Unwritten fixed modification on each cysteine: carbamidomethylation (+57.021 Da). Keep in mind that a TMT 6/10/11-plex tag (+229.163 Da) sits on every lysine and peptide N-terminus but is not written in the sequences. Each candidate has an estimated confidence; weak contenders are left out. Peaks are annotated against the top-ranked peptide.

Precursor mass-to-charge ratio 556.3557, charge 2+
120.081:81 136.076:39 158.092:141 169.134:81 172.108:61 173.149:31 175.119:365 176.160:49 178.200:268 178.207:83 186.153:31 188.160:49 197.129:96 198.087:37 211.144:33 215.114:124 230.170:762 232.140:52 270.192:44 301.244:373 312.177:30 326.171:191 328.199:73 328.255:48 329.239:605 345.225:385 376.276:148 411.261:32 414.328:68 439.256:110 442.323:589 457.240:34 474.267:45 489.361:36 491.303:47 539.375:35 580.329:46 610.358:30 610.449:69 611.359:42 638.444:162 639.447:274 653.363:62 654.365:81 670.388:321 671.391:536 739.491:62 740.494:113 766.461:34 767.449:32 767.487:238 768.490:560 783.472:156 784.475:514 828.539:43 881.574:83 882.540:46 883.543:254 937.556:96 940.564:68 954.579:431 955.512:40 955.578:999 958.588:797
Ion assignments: 175.119 [y1] | 232.140 [y2] | 345.225 [y3] | 474.267 [y4] | 670.388 [y6] | 783.472 [y7] | 329.239 [b1] | 442.323 [b2] | 539.375 [b3] | 638.444 [b4] | 767.487 [b5] | 158.092 [y1-NH3] | 215.114 [y2-NH3] | 328.199 [y3-NH3] | 457.240 [y4-NH3] | 653.363 [y6-NH3] | 301.244 [a1] | 414.328 [a2] | 610.449 [a4] | 739.491 [a5] | 326.171 [internal-PVE] | 439.256 [internal-LPVE] | 230.170 [intact tag]
Peptide call: VLPVELGR
Confidence: 0.99
Calculated monoisotopic mass: 1110.6964 Da
Precursor mass error: +0.4 ppm
Matched intensity: 44%
Measured neutral mass: 1110.697 Da
Residues the ladder does not order: none

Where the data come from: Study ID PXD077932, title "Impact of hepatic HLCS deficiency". Species: Mus musculus. Experimental condition: run type: fraction series; material: liver; genotype: Hlcs floxed; time: 24 h fasted; tmt mix: eGFP-injected control and iCre-injected Hlcs liver knockout; fraction: 6. Proteins were cut into peptides with trypsin. MS2 spectra: HCD, acquired on Orbitrap Fusion Lumos.